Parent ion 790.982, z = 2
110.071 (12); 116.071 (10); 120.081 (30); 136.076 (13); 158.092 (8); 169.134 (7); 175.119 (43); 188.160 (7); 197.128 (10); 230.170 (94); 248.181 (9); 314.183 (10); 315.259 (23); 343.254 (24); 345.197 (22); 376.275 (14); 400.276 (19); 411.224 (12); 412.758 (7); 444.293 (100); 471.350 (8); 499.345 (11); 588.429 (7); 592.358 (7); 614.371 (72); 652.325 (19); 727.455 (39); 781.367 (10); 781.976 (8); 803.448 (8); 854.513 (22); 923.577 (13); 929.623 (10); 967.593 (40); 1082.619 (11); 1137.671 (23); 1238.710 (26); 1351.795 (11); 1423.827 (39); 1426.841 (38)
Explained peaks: 175.119 y1 +R | 444.293 y4 +LGV | 854.513 y8 | 967.593 y9 +L | 1082.619 y10 +D | 1238.710 y12 +GV | 343.254 b1 +(tmt)-L | 400.276 b2 +G | 499.345 b3 +V | 614.371 b4 +D | 727.455 b5 +L | 923.577 b7 +PV | 1137.671 b9 +VD | 158.092 y1-NH3 | 314.183 y3-NH3 | 315.259 a1 | 471.350 a3 | 781.976 precursor-H2O^2+ | 169.134 int PV-CO | 197.128 int PV | 411.224 int PVVD | 230.170 whole tag
Shortlist: {"(tmt)-LGVDLPVVDLGVR": "99%"}
Calculated mass: 1579.9500 Da
Cleavages seen: 8 of 12
Observed mass: 1579.949 Da
Residues the ladder does not order: P6-V7, V8-D9, L10-V12

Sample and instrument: The sample comes from Synechococcus elongatus PCC 7942 = FACHB-805. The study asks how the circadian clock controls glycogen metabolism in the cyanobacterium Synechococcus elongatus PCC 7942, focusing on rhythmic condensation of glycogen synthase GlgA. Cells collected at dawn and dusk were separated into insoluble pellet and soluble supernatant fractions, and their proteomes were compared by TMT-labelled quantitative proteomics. Conditions of this sample: strain: PCC 7942; time: dawn; extract: soluble supernatant fraction. The digesting enzyme was trypsin. MS2 spectra: HCD, acquired on Orbitrap Fusion Lumos.